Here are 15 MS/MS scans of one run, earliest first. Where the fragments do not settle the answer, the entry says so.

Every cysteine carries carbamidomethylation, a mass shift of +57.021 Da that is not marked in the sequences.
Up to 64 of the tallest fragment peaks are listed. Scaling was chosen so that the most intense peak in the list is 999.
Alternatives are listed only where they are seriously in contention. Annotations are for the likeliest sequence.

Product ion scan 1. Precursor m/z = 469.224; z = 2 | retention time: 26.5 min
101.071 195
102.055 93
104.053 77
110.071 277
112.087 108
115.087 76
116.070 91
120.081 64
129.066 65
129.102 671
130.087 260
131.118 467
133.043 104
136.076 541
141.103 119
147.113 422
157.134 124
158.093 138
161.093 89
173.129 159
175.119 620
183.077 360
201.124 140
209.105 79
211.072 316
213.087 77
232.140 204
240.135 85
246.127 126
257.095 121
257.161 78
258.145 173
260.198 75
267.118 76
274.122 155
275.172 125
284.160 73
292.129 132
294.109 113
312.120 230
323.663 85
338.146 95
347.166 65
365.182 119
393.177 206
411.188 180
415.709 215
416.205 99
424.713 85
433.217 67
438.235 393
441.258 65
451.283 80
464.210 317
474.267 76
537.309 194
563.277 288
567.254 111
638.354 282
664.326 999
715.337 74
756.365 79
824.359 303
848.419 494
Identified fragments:
imm. R-NH3	112.09
imm. C(cam)	133.04
y(1)-NH3	158.09
y(1)	175.12
a(2)	246.13
b(2)	274.12
y(6)-H2O++	323.66
y(4)	464.21
y(5)	563.28
y(6)	664.33
y(7)	824.36
Hits:
- LCTVSSDR [probable]
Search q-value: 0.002
Protein match: WD repeat-containing protein 18 (101742973, A0A8R1WM25)
Protein's organism: Bombyx mori
Order not shown by the fragments: S5-D7

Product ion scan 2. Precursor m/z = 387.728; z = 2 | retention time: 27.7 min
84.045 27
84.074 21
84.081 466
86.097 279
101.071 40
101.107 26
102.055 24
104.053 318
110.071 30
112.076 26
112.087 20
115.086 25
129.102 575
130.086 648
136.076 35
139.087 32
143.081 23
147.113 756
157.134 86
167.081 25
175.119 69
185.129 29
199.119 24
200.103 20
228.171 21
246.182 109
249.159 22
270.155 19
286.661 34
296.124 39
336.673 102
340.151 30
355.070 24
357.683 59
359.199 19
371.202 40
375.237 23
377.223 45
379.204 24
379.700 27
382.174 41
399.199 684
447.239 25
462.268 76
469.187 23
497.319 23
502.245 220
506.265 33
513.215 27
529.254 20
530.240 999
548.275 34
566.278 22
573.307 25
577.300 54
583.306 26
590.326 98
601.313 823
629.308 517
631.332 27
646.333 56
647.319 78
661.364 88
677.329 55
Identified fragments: no ion series assigned
Hits: no confident match

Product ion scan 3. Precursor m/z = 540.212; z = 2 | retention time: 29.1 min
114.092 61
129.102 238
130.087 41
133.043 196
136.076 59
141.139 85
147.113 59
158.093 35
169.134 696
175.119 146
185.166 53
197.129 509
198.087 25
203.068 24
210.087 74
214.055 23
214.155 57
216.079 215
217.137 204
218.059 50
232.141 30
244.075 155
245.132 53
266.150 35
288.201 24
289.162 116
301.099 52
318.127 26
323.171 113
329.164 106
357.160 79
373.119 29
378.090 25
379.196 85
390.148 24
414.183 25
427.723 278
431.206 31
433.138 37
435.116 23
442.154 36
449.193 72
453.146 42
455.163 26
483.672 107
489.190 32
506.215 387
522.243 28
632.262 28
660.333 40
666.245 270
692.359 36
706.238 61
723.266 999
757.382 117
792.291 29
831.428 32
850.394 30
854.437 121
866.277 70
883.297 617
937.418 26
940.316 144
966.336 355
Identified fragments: no ion series assigned
Hits: none found

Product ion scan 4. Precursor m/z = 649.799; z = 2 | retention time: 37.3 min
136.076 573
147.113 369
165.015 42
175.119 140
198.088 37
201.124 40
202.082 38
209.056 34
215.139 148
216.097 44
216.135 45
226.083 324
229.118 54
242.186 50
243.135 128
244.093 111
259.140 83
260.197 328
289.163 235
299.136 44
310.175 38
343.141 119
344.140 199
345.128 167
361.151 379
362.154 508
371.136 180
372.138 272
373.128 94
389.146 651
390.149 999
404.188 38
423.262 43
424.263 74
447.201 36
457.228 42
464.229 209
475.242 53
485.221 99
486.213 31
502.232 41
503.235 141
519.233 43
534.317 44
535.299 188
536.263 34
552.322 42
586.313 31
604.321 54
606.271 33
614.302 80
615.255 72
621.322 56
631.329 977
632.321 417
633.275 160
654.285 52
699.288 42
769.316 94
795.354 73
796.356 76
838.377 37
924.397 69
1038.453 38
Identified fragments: no ion series assigned
Hits: no peptide assigned

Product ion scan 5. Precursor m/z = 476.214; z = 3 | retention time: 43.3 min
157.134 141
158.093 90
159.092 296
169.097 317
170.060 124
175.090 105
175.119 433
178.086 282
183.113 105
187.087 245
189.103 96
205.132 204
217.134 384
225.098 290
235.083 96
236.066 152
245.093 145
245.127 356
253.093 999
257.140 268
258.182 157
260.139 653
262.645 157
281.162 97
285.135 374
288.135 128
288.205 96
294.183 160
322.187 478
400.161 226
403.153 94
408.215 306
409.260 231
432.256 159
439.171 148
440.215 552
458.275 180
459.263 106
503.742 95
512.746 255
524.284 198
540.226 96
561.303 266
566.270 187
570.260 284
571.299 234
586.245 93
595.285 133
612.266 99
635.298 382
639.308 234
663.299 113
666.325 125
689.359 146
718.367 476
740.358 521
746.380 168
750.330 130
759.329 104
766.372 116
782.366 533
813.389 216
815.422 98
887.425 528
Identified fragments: no ion series assigned
Hits: no peptide assigned

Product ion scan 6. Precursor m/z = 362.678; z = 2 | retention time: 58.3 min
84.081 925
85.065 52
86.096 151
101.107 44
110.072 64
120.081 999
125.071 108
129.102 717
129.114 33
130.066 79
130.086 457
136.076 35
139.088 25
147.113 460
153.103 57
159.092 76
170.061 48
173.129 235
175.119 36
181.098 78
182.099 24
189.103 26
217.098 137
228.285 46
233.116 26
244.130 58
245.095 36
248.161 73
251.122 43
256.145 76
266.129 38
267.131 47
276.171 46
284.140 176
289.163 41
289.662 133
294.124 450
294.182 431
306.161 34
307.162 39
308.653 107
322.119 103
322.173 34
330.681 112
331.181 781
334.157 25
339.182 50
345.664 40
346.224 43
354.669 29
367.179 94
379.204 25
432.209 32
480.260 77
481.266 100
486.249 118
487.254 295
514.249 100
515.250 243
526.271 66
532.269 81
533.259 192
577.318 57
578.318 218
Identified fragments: no ion series assigned
Hits: no peptide assigned

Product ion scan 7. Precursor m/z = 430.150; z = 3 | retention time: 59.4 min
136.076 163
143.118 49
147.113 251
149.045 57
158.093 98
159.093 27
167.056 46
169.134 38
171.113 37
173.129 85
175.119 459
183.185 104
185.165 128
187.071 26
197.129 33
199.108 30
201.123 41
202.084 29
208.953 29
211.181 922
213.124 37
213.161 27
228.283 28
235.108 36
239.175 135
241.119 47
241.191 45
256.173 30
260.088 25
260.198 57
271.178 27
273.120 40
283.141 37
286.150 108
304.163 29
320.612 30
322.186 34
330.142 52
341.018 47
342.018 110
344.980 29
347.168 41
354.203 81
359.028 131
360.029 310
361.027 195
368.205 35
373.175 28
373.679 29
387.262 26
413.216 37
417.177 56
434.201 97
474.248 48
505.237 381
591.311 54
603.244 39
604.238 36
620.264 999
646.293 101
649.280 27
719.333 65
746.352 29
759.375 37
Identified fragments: no ion series assigned
Hits: no peptide assigned

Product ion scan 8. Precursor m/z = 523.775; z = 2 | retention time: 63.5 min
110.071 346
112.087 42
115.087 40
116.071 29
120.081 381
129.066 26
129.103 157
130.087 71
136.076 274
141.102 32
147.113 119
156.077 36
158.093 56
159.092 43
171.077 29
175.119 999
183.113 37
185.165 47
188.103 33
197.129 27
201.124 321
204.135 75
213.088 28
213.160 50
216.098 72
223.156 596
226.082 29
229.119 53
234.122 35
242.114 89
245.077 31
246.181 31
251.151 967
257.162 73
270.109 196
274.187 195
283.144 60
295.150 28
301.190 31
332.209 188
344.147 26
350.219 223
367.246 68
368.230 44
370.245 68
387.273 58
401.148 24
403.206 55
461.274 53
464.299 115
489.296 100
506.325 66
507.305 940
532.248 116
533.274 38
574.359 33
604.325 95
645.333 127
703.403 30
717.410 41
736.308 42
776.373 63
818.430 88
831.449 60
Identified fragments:
y(1)-H2O	129.10
y(1)-NH3	130.09
y(1)	147.11
a(2)	201.12
b(2)	229.12
y(2)	246.18
b(3)	344.15
y(5)	461.27
y(6)	574.36
y(7)	703.40
y(8)	818.43
Hits:
- DLDEIGSAVK [favoured]

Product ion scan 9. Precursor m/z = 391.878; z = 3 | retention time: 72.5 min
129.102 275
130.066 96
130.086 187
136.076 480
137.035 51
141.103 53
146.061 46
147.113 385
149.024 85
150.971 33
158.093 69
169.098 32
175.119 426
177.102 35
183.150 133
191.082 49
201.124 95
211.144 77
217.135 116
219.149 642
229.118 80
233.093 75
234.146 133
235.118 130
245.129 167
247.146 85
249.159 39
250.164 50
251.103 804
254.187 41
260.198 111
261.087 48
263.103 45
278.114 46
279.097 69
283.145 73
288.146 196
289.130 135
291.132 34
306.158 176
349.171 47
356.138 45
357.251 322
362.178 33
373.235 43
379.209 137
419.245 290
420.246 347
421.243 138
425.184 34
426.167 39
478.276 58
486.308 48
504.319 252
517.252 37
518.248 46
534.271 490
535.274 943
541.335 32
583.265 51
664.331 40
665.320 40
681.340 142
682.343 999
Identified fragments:
y(1)-NH3	158.09
y(1)	175.12
a(2)	191.08
b(4)++	235.12
b(3)	356.14
y(3)-NH3	362.18
y(3)	379.21
y(4)	478.28
b(5)	583.27
Hits:
- MSHLNIVGFR [favoured]

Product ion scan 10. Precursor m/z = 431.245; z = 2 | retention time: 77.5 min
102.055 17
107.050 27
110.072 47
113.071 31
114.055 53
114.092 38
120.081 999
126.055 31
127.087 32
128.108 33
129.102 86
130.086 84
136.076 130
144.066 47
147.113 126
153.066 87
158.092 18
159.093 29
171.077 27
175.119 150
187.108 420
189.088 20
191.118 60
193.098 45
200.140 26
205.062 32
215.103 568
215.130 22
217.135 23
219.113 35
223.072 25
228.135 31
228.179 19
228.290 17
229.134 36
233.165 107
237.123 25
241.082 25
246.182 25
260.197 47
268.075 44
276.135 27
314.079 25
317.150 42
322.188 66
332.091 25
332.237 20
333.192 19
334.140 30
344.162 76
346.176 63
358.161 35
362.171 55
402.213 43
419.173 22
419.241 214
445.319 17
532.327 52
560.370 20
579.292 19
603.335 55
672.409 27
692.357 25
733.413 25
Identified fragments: no ion series assigned
Hits: no peptide assigned

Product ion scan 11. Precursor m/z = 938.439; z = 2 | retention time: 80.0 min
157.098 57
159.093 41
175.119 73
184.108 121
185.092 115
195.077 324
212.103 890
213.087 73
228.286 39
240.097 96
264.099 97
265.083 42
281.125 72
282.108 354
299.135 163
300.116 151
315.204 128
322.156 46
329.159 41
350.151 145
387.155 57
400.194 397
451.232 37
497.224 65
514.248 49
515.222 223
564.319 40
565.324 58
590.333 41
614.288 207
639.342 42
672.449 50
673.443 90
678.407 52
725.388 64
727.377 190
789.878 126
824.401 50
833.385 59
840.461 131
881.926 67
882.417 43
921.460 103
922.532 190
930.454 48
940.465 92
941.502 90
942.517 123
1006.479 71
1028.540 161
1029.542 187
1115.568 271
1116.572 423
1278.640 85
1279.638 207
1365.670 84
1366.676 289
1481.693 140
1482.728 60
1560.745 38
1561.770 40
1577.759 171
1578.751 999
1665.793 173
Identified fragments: no ion series assigned
Hits: unassigned

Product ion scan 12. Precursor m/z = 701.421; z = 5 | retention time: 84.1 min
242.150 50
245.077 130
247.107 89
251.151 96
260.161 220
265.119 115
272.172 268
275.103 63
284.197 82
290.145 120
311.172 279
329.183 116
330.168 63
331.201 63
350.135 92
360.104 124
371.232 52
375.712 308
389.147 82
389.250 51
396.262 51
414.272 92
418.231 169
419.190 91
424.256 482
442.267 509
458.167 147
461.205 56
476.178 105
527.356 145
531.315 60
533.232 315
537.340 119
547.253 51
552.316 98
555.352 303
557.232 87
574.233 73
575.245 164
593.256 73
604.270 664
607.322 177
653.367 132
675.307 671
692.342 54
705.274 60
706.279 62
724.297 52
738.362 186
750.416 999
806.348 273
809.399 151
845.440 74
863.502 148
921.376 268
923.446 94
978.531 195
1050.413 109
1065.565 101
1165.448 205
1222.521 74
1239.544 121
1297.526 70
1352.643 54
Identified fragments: no ion series assigned
Hits: unknown
Part of the spectrum fits: LHENLMANNSDLPTYLTR [z=3] - b(2) 251.15, y(3) 389.25, y(4) 552.32, b(5) 607.32, b(6) 738.36, y(6) 750.42, b(7) 809.40, y(7) 863.50, b(8) 923.45, y(8) 978.53, y(9) 1065.57, b(11) 1239.54

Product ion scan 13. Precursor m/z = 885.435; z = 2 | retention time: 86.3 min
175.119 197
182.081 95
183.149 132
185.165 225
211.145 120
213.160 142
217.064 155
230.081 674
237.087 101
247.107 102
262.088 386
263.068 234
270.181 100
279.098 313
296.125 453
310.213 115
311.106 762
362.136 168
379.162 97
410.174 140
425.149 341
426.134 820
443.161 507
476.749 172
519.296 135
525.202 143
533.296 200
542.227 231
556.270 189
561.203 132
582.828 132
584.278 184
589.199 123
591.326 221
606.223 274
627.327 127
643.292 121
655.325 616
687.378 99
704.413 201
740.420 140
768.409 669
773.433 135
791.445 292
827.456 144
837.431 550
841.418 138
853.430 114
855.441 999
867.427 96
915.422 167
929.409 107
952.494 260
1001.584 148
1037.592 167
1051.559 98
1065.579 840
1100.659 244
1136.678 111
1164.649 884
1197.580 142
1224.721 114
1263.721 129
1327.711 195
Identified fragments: no ion series assigned
Hits: no peptide assigned

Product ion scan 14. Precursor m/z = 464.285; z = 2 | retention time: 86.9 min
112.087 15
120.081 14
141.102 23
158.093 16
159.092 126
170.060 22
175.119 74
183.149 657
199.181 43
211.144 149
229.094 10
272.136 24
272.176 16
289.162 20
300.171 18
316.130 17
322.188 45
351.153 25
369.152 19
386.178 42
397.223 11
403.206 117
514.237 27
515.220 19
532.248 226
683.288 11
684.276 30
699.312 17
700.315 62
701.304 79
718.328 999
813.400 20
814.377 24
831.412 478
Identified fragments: no ion series assigned
Hits: not identified

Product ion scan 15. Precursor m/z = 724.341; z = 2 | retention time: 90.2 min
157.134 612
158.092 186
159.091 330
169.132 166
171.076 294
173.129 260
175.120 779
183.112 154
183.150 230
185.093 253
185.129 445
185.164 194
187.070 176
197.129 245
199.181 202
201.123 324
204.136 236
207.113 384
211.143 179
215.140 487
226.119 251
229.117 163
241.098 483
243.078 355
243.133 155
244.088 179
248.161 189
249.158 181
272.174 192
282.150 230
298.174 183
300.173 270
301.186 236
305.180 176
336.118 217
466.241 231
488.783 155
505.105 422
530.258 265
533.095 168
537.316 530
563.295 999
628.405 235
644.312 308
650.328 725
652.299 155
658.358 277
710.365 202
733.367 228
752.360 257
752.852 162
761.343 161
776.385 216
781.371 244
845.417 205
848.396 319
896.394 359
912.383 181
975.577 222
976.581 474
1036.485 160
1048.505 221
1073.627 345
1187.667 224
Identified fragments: no ion series assigned
Hits: no reliable match

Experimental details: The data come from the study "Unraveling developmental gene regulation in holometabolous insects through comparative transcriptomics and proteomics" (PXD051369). Species: Bombyx mori. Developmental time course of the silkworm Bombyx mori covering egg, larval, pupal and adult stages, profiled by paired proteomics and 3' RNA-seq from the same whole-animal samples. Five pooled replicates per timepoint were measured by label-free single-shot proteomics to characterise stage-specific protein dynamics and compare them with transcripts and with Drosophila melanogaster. The sample: material: whole animal; time: egg, freshly laid (white); stage: egg. Protease used: trypsin. Note that the data were acquired on Orbitrap Exploris 480 with HCD fragmentation.